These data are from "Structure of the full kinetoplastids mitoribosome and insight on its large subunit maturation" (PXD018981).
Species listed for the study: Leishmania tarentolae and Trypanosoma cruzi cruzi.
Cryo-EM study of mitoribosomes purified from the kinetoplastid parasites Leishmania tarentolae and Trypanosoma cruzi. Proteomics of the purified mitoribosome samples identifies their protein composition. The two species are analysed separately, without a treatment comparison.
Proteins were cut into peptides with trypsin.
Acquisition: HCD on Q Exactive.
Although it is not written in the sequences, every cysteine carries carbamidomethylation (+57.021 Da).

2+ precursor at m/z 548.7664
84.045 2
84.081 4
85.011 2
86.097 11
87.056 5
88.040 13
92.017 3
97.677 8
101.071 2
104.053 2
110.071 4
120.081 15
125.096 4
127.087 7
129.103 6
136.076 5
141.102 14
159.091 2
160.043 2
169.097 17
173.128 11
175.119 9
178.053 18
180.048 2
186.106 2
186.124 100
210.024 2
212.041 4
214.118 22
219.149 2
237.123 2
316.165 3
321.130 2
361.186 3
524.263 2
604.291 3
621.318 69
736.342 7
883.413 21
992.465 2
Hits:
#1 NVFDPAFMR: 99%
Mods: none | Molecular formula: C50H73N13O13S | Intensity explained: 74% | Cleavages seen: 5 of 8 | Measured neutral mass: 1095.518 Da
Identified fragments: a1 (87.06), immonium D (88.04), immonium M (104.05), immonium F (120.08), int. PA-CO (141.10), int. PA (169.10), y1 (175.12), a2 (186.12), b2 (214.12), int. PAF (316.17), b3 (361.19), y4 (524.26), y5-NH3 (604.29), y5 (621.32), y6 (736.34), y7 (883.41)